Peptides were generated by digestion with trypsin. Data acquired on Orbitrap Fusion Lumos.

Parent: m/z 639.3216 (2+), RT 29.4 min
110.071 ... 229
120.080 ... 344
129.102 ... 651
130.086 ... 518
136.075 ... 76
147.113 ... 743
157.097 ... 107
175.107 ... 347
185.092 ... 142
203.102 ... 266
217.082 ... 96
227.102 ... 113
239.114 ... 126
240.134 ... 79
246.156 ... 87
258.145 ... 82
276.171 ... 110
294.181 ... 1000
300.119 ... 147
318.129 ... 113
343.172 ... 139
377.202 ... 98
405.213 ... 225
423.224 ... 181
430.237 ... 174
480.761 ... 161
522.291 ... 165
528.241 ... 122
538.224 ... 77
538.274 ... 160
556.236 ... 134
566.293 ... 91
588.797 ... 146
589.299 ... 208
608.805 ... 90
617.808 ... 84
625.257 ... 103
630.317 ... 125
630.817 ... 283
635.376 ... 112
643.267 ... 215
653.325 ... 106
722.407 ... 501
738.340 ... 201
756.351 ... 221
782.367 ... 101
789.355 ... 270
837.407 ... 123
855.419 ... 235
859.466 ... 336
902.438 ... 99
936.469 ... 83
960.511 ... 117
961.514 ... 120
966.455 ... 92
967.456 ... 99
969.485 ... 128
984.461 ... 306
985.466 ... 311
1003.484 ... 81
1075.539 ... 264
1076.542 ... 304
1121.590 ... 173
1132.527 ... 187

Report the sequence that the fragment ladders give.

The precursor appears at m/z 639.3216 with charge 2+; its neutral mass is 1276.629 Da.

Beginning at water plus a proton (19.018), read the y ions from the C-terminus:
y1 147.113: +128.095 = K
y2 294.181: +147.068 = F
y3 423.224: +129.043 = E
y4 522.291: +99.067 = V
y5 635.376: +113.085 = L/I
y6 722.407: +87.031 = S
y7 859.466: +137.059 = H
y8 960.511: +101.045 = T
y9 1075.539: +115.028 = D
What remains between the final y ion and the whole peptide (MH+)? 202.10 = a gap that could be A + M, or T + T

The b ladder begins at 1.007 (a proton) and is read from the N-terminus:
b2 203.102: +202.095 = a gap that could be A + M, or T + T
b3 318.129: +115.027 = D
b5 556.236: +238.107 = a gap that could be H + T
b6 643.267: +87.031 = S
b7 756.351: +113.084 = L/I
b8 855.419: +99.068 = V
b9 984.461: +129.042 = E
Spacing between the final b ion and MH+ minus water: 275.16 = a gap that could be F + K

Sequence with mass gaps: <202.095>DTHSLVEFK. I and L are not distinguished.

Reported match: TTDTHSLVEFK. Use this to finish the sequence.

TT weighs 202.095, for the gap of 202.095.
Calculated mass 1276.630 Da; observed 1276.629 Da.

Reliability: firm, 99%
Peak assignments: 110.071 -> immonium H, 120.080 -> immonium F, 129.102 -> y1-H2O, 130.086 -> y1-NH3, 147.113 -> y1, 175.107 -> a2, 185.092 -> b2-H2O, 203.102 -> b2, 217.082 -> int TD, 239.114 -> int TH, 276.171 -> y2-H2O, 294.181 -> y2, 300.119 -> b3-H2O, 318.129 -> b3, 405.213 -> y3-H2O, 423.224 -> y3, 430.237 -> y7^2, 480.761 -> y8^2, 522.291 -> y4, 528.241 -> a5, 538.224 -> b5-H2O, 538.274 -> y9^2, 556.236 -> b5, 588.797 -> y10^2, 589.299 -> y10^2 M+1, 625.257 -> b6-H2O, 630.317 -> parent-H2O^2, 635.376 -> y5, 643.267 -> b6, 722.407 -> y6, 738.340 -> b7-H2O, 756.351 -> b7, 837.407 -> b8-H2O, 855.419 -> b8, 859.466 -> y7, 960.511 -> y8, 961.514 -> y8 M+1, 966.455 -> b9-H2O, 967.456 -> b9-H2O M+1, 984.461 -> b9, 985.466 -> b9 M+1, 1075.539 -> y9, 1076.542 -> y9 M+1
Probable co-eluting peptide: QQQAFEGLETK, 2+, precursor 639.82. Ions: 377.202 -> y3, 789.355 -> b7, 902.438 -> b8, 1132.527 -> b10